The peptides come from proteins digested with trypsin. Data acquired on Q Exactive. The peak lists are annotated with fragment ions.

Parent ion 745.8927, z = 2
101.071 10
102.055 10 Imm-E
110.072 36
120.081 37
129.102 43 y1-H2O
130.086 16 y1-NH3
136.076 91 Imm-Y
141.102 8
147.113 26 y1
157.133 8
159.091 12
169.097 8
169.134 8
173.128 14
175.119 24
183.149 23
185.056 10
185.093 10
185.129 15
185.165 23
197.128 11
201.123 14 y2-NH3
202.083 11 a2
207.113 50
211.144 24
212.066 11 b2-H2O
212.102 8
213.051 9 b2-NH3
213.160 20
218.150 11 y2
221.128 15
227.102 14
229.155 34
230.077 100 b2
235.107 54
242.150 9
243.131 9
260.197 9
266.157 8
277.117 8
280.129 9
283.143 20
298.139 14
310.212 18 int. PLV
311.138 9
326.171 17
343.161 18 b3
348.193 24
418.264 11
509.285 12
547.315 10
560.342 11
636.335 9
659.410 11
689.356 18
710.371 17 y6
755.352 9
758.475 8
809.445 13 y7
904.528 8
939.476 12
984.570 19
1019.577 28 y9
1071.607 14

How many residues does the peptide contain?
It has 13 residues.

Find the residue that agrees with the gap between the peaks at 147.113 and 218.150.
Observed 71.037, residue mass 71.037, matched to alanine (A).

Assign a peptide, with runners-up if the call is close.
1. DNLEPLVYTDIAK | 99%

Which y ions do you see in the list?
y1, y2, y6, y7 and y9.

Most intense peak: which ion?
For m/z 230.077, the assignment is b2: the first 2 residues (DN), charge 1+.

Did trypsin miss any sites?
None were missed.

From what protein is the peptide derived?
Tyrosine--tRNA ligase (NCU07755, Q7S1S3), residues 307 to 319.